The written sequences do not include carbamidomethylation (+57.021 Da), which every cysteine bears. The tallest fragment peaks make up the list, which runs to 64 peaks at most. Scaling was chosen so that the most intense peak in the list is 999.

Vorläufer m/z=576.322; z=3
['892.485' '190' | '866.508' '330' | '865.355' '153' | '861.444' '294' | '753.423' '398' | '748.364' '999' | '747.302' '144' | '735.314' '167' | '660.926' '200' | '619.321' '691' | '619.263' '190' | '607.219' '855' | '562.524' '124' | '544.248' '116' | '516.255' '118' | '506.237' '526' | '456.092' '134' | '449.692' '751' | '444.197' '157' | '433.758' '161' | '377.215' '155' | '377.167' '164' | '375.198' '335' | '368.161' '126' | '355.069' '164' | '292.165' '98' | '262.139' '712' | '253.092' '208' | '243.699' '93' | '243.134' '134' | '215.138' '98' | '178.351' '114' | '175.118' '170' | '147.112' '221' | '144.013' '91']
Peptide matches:
1. APAKVQSALLEIMAER 0.90
Modified residues: none | Molecular formula: C75H131N21O23S | Matched intensity: 45% | Cleavages seen: 7 of 15 | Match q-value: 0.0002
Peaks accounted for:
* 748.364 = y6
* 619.321 = y5
* 506.237 = y4
* 753.423 = b8
* 375.198 = y3
* 866.508 = b9
* 861.444 = y7
* 175.118 = y1
* 433.758 = b9 2+
* 377.215 = b8 2+
* 243.134 = internal LE
* 215.138 = internal LE-CO

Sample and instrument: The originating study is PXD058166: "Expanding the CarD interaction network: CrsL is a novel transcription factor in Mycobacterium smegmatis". Organism(s): Mycolicibacterium smegmatis. The sample: material: cells; genotype: wild type (untagged); time: stationary phase (24 h); medium: Middlebrook 7H9 with 0.2% glycerol and 0.05% Tween 80; extract: anti-FLAG immunoprecipitation eluate. The proteins had been digested by trypsin. Mass spectrometer Orbitrap Fusion Lumos, fragmentation HCD.